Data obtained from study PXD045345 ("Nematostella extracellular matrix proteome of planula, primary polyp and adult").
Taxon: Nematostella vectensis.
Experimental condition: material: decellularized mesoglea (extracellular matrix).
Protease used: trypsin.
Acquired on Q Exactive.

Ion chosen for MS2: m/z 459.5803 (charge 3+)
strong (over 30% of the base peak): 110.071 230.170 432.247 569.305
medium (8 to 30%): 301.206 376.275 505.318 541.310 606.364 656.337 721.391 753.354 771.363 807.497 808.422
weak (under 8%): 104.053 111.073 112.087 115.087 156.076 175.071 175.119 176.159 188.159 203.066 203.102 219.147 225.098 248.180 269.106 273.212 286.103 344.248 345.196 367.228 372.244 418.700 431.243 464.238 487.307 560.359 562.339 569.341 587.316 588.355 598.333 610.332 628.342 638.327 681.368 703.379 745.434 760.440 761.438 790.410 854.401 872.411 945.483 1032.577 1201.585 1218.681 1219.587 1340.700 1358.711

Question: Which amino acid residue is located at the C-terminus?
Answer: That is lysine (K).

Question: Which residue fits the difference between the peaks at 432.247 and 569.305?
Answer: The spacing of 137.058 matches histidine (H), whose residue mass is 137.059.

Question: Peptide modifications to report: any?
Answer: Yes, it has a TMT 6/10/11-plex tag on the N-terminus and a TMT 6/10/11-plex tag on K8.

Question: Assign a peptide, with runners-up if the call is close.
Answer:
1. (+229.16)-AMHSDTEK(+229.16) (99%)

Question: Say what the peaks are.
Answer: 376.275 is y1 | 505.318 is y2 | 606.364 is y3 | 721.391 is y4 | 808.422 is y5 | 945.483 is y6 | 301.206 is b1 | 432.247 is b2 | 569.305 is b3 | 656.337 is b4 | 771.363 is b5 | 872.411 is b6 | 487.307 is y2-H2O | 588.355 is y3-H2O | 703.379 is y4-H2O | 790.410 is y5-H2O | 464.238 is y6-H2O++ | 638.327 is b4-H2O | 753.354 is b5-H2O | 854.401 is b6-H2O | 273.212 is a1 | 541.310 is a3 | 628.342 is a4 | 175.071 is int SD-CO | 203.066 is int SD | 225.098 is int HS | 269.106 is int MH | 104.053 is imm(M) | 110.071 is imm(H) | 230.170 is tag ion | 111.073 is imm(H) isotope

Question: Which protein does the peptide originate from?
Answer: Hsp70-binding protein 1 (NEMVEDRAFT_v1g237262, A7SHD1), residues 204 to 211.